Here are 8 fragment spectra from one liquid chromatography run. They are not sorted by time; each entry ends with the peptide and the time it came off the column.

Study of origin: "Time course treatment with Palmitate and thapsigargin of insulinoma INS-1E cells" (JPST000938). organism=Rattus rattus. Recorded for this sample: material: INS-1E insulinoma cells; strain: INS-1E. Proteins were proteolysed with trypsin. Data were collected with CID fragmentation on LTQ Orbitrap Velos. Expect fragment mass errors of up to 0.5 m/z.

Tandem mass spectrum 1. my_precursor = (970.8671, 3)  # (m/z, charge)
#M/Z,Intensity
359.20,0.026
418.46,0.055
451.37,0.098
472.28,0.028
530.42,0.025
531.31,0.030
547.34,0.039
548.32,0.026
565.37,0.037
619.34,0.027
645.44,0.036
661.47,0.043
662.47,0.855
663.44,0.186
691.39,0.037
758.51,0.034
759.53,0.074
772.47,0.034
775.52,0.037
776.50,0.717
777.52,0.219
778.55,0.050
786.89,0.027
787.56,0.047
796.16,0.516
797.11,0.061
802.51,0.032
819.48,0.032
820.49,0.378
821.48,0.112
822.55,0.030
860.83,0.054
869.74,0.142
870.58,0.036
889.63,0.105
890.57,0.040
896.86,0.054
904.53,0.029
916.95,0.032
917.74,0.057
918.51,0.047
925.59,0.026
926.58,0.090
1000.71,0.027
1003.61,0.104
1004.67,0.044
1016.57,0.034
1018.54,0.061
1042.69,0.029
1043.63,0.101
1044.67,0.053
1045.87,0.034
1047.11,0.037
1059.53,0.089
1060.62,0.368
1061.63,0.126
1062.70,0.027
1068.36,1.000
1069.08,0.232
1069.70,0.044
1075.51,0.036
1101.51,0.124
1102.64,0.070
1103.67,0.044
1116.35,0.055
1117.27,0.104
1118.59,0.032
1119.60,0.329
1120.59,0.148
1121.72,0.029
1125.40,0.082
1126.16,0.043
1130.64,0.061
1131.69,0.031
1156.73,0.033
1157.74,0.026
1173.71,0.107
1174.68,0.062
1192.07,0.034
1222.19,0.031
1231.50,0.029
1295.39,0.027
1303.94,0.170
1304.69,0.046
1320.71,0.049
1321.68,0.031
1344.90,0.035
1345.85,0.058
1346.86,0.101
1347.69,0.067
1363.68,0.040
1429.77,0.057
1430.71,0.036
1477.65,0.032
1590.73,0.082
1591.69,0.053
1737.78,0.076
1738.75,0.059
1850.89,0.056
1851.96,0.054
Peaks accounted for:
b(1): 418.46
y(1): 451.37
y(2): 565.37
y(3)-NH3: 645.44
y(3): 662.47
b(4): 691.39
y(4)-H2O: 758.51
y(4): 776.50
y(4) 13C: 777.52
b(12)²⁺: 796.16
b(5)-H2O: 802.51
b(5): 820.49
b(5) 13C: 821.48
b(13)²⁺: 869.74
y(5): 889.63
y(5) 13C: 890.57
y(6): 1003.61
y(6) 13C: 1004.67
b(7): 1018.54
y(7)-NH3: 1043.63
y(7)-NH3 13C: 1044.67
b(17)-H2O²⁺ or b(17)-NH3²⁺: 1059.53
y(7): 1060.62
y(7) 13C: 1061.63
b(17)²⁺: 1068.36
b(8)-H2O or y(17)-H2O²⁺: 1101.51
b(8): 1119.60
b(8) 13C: 1120.59
b(18)²⁺: 1125.40
y(8)-NH3: 1156.73
y(8)-NH3 13C: 1157.74
y(8): 1173.71
y(8) 13C: 1174.68
y(9): 1320.71
y(9) 13C: 1321.68
b(10): 1363.68
b(12): 1590.73
b(12) 13C: 1591.69
Top hit: [iTRAQ8plex]-IEGSEPTTPFNLFIGNLNPNK[iTRAQ8plex]
Certainty: 99%
Elution time: 62.9 minutes

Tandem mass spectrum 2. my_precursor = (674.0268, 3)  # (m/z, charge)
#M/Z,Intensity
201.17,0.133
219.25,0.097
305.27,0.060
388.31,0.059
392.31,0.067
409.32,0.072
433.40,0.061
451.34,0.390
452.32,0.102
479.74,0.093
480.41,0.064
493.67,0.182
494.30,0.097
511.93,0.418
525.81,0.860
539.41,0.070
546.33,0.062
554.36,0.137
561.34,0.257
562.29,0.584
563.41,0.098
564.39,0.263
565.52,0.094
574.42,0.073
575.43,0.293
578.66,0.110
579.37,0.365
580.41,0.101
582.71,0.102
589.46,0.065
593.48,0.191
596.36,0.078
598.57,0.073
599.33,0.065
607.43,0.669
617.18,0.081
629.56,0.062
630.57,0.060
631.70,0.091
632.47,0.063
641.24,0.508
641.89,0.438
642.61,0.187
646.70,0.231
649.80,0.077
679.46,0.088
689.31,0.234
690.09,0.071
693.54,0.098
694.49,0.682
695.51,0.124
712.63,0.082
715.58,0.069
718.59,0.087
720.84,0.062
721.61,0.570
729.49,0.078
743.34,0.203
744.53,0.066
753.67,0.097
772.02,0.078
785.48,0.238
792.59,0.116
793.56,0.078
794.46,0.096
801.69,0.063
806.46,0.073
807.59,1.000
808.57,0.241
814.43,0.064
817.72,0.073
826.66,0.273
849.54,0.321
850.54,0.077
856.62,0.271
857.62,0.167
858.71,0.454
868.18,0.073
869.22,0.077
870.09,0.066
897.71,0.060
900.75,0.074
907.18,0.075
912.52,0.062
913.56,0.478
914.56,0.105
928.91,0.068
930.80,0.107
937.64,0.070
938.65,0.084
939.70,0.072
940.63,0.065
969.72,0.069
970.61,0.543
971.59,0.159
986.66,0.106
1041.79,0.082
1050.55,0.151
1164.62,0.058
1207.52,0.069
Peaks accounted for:
b(1): 392.31
y(1)-H2O: 433.40
y(1): 451.34
y(1) 13C: 452.32
b(7)²⁺: 525.81
b(2): 539.41
y(6)²⁺: 554.36
y(2)-H2O: 561.34
y(2): 579.37
y(2) 13C: 580.41
b(3): 596.36
b(8)²⁺: 607.43
y(3): 694.49
y(3) 13C: 695.51
b(10)²⁺: 721.61
b(4): 743.34
b(4) 13C: 744.53
b(11)²⁺: 785.48
y(4): 807.59
y(4) 13C: 808.57
b(5): 856.62
b(5) 13C: 857.62
b(6): 913.56
b(6) 13C: 914.56
y(5): 970.61
y(5) 13C: 971.59
b(7): 1050.55
y(7): 1164.62
Top hit: [iTRAQ8plex]-SM[Oxidation]GFIGHYLDQK[iTRAQ8plex]
Certainty: 99%
Elution time: 44.8 minutes

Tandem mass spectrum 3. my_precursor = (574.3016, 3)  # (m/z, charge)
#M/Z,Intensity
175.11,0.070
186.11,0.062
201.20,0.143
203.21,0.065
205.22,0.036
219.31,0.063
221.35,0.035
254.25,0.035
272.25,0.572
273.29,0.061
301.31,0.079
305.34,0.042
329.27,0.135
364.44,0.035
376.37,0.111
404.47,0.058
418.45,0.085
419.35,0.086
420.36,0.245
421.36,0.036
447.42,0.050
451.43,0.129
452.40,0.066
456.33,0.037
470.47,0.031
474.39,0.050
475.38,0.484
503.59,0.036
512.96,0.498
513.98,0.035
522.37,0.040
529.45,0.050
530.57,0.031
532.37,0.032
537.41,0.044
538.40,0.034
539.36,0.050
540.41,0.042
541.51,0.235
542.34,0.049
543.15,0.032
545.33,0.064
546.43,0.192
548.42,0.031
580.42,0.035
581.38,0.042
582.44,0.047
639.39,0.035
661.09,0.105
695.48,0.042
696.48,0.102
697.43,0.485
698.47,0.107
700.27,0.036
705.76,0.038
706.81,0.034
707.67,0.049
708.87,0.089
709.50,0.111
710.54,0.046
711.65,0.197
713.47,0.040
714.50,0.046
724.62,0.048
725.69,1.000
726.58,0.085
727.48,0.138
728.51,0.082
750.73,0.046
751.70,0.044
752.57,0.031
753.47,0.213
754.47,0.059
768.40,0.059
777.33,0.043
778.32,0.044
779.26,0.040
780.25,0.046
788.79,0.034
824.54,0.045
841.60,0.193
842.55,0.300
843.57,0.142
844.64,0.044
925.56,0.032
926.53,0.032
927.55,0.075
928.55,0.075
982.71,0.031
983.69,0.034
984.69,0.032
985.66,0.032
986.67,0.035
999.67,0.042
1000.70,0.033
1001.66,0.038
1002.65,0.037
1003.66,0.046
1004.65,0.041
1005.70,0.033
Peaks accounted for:
y(1): 175.11
y(3)²⁺: 201.20
y(2): 272.25
b(1): 419.35
y(9)²⁺: 512.96
b(2): 582.44
b(9)²⁺: 661.09
b(3): 697.43
b(3) 13C: 698.47
y(6)-H2O: 709.50
y(6)-H2O 13C: 710.54
b(10)²⁺: 725.69
y(6): 727.48
y(6) 13C: 728.51
b(4): 768.40
Top hit: [iTRAQ8plex]-NYDAPEAVREPR
Certainty: 95%
Elution time: 22.0 minutes

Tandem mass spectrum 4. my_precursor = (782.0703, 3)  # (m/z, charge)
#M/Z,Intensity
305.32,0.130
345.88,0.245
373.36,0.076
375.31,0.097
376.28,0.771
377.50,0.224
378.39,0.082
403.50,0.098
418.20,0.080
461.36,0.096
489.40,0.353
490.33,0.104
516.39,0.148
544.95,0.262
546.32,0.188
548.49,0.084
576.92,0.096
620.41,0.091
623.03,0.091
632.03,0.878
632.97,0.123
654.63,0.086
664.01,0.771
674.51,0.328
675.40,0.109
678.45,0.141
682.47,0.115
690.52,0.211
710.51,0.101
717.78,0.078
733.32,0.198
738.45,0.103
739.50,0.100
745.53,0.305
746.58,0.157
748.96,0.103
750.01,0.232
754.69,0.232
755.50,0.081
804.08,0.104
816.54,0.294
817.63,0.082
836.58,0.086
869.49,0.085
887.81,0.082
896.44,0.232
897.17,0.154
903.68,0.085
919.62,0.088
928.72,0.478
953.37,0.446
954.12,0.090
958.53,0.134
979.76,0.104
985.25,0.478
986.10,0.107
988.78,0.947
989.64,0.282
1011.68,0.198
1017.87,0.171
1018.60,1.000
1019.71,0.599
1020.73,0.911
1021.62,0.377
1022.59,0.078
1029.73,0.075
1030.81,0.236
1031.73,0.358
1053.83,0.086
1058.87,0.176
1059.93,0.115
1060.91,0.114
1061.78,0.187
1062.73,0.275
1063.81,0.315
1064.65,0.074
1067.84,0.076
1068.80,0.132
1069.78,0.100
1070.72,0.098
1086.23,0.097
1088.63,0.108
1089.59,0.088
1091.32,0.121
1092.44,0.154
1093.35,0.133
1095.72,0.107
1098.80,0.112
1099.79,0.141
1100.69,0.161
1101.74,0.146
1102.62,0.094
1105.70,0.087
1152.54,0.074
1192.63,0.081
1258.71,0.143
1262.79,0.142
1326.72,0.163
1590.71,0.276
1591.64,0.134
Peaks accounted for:
b(5)²⁺: 373.36
b(1): 376.28
a(2): 461.36
b(2): 489.40
b(2) 13C: 490.33
b(3): 546.32
y(6)²⁺: 548.49
y(7)²⁺: 576.92
y(8)²⁺: 620.41
y(9)²⁺: 664.01
b(4): 674.51
b(4) 13C: 675.40
b(13)²⁺: 738.45
b(5): 745.53
b(5) 13C: 746.58
b(6): 816.54
b(6) 13C: 817.63
y(4): 869.49
b(7): 903.68
y(15)²⁺: 928.72
y(16)²⁺: 985.25
b(8): 1018.60
b(8) 13C: 1019.71
y(6): 1095.72
b(9): 1105.70
y(7): 1152.54
b(10): 1192.63
y(9): 1326.72
b(14): 1590.71
b(14) 13C: 1591.64
Top hit: [iTRAQ8plex]-ALGQAASDSSGPEDM[Oxidation]K[iTRAQ8plex]R
Certainty: 99%
Elution time: 22.7 minutes

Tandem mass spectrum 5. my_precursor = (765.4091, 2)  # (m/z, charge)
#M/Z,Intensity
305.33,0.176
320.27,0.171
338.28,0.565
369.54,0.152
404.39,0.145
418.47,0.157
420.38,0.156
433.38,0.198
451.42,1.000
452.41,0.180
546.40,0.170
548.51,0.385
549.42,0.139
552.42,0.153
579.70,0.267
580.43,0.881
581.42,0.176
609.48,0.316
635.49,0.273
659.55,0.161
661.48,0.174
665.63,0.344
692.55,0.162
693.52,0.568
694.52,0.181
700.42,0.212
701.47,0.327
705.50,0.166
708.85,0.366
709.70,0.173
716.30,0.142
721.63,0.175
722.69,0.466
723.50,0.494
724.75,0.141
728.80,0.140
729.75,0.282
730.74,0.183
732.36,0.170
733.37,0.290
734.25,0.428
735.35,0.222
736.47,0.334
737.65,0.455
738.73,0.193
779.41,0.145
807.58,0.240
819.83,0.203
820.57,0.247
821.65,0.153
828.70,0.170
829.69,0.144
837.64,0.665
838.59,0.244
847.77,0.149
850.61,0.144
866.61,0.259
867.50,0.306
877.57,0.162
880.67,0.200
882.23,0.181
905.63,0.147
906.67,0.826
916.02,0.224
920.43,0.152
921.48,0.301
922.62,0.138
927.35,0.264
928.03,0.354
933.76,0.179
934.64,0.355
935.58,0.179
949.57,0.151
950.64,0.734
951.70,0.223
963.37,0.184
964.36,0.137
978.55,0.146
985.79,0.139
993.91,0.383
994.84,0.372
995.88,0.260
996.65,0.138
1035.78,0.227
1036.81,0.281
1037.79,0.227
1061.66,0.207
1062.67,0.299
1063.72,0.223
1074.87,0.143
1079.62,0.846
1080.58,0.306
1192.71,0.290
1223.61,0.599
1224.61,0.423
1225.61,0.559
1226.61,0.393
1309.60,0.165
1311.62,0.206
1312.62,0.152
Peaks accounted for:
b(3)-H2O: 320.27
b(3): 338.28
b(4)-H2O or y(1)-H2O: 433.38
y(1): 451.42
y(1) 13C: 452.41
y(2): 552.42
b(5): 580.43
b(5) 13C: 581.42
y(3): 609.48
y(9)²⁺: 665.63
b(6): 693.52
b(6) 13C: 694.52
y(4)-H2O: 705.50
y(4): 723.50
b(7): 807.58
y(5)-NH3: 820.57
y(5)-NH3 13C: 821.65
y(5): 837.64
y(5) 13C: 838.59
b(8): 921.48
b(8) 13C: 922.62
y(6): 950.64
y(6) 13C: 951.70
b(9): 978.55
b(10)-H2O or y(7)-H2O: 1061.66
y(7)-NH3 or b(10)-NH3: 1062.67
y(7) or b(10): 1079.62
y(8): 1192.71
Top hit: [Acetyl]-ASHLELNNGTK[iTRAQ8plex]
Certainty: 99%
Elution time: 32.0 minutes

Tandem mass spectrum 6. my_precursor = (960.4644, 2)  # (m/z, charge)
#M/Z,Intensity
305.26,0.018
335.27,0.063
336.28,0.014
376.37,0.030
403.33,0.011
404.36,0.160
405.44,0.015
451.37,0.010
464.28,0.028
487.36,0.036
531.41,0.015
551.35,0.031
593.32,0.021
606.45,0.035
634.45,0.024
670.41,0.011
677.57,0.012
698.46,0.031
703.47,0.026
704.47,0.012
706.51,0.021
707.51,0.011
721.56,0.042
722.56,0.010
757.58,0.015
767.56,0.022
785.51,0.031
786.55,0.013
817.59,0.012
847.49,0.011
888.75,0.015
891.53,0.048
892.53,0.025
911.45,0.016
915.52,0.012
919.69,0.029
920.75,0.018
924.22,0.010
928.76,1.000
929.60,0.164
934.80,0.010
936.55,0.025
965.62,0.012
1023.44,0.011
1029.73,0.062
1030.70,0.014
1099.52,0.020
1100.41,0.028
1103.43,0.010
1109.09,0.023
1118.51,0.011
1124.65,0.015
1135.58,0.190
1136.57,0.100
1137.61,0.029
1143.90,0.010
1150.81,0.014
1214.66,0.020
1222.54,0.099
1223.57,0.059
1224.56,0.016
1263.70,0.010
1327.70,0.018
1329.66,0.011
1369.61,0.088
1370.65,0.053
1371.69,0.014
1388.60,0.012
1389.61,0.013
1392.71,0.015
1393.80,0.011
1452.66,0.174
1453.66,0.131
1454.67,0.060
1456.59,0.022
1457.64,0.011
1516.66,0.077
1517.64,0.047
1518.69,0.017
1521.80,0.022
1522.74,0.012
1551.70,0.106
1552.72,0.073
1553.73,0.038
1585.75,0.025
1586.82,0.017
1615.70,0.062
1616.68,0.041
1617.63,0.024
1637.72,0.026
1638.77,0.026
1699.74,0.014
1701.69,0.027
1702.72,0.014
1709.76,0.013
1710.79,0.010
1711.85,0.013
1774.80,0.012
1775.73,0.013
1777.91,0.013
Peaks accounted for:
y(2): 335.27
a(1): 376.37
b(1): 404.36
b(1) 13C: 405.44
y(3): 464.28
b(2): 551.35
y(4): 593.32
b(3): 698.46
y(5): 706.51
y(5) 13C: 707.51
b(4)-H2O: 767.56
b(4): 785.51
b(4) 13C: 786.55
y(7): 891.53
y(7) 13C: 892.53
b(6): 1029.73
b(6) 13C: 1030.70
y(9): 1135.58
y(9) 13C: 1136.57
b(8): 1214.66
y(10): 1222.54
y(10) 13C: 1223.57
y(11): 1369.61
y(11) 13C: 1370.65
y(12): 1516.66
y(12) 13C: 1517.64
b(11): 1585.75
b(11) 13C: 1586.82
Top hit: [iTRAQ8plex]-VM[Oxidation]FSPFGQIEEC[Carbamidomethyl]R
Certainty: 99%
Elution time: 52.5 minutes

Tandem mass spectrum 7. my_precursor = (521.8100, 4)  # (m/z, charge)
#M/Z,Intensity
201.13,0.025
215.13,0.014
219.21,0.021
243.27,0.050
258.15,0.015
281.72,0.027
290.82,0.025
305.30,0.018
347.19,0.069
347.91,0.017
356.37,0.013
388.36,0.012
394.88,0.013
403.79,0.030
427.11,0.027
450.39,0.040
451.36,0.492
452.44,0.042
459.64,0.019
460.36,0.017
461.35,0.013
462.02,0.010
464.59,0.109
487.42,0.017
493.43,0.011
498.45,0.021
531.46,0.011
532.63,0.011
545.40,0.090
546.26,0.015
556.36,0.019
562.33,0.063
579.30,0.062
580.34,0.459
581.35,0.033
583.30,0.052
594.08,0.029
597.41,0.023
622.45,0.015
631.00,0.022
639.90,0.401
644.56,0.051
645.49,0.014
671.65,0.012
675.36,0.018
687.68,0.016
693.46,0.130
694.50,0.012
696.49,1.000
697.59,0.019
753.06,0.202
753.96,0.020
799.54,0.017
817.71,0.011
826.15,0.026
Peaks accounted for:
y(2)²⁺: 290.82
y(4)²⁺: 403.79
y(1): 451.36
y(1) 13C: 452.44
y(2)-H2O: 562.33
y(2): 580.34
y(2) 13C: 581.35
b(7)²⁺: 583.30
b(8)-H2O²⁺: 631.00
b(8)²⁺: 639.90
y(3): 693.46
y(3) 13C: 694.50
b(9)²⁺: 696.49
b(10)²⁺: 753.06
Top hit: [iTRAQ8plex]-DRYLPDTLLLEK[iTRAQ8plex]
Certainty: 99%
Elution time: 50.9 minutes

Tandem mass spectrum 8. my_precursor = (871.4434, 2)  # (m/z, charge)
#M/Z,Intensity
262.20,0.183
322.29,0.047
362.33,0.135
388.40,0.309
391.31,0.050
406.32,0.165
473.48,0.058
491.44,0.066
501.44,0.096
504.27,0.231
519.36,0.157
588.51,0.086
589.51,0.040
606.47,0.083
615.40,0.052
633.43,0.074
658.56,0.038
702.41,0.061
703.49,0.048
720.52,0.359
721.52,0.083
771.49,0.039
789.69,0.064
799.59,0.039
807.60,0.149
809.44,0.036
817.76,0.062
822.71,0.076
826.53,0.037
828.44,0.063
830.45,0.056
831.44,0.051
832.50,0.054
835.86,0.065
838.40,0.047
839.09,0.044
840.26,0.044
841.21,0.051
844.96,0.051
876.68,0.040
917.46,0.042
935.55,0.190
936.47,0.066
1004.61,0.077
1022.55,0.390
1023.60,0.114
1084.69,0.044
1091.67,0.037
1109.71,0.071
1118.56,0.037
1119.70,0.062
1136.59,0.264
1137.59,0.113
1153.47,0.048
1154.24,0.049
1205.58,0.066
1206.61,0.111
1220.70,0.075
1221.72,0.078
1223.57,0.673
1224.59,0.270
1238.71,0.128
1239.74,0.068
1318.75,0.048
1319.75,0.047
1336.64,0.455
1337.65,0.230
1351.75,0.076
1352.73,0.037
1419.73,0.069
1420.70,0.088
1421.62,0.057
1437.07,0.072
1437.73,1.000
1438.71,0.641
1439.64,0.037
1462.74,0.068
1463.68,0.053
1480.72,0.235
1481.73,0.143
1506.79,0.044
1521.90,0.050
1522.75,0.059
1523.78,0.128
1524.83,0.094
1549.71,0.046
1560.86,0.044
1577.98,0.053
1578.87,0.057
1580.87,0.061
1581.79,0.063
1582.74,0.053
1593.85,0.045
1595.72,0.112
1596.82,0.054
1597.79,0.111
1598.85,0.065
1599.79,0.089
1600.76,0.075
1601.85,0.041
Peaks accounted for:
y(2): 262.20
y(3): 391.31
b(1): 406.32
a(2): 491.44
b(2)-H2O: 501.44
y(4): 504.27
b(2): 519.36
b(3)-H2O: 588.51
b(3)-H2O 13C: 589.51
b(3): 606.47
y(5)-H2O: 615.40
y(5): 633.43
b(4): 720.52
b(4) 13C: 721.52
b(5): 807.60
y(7)-H2O: 830.45
y(8)-H2O: 917.46
y(8): 935.55
y(8) 13C: 936.47
y(9): 1022.55
y(9) 13C: 1023.60
b(8)-H2O: 1091.67
b(8): 1109.71
y(10)-H2O: 1118.56
y(10): 1136.59
y(10) 13C: 1137.59
y(11)-H2O: 1205.58
y(11)-NH3: 1206.61
b(9)-H2O: 1220.70
b(9)-NH3: 1221.72
y(11): 1223.57
y(11) 13C: 1224.59
b(9): 1238.71
b(9) 13C: 1239.74
y(12)-H2O: 1318.75
y(12): 1336.64
y(12) 13C: 1337.65
b(10): 1351.75
b(10) 13C: 1352.73
b(11)-H2O: 1462.74
b(11): 1480.72
b(11) 13C: 1481.73
Top hit: [iTRAQ8plex]-TLSNSSQSELESR
Certainty: 99%
Elution time: 25.1 minutes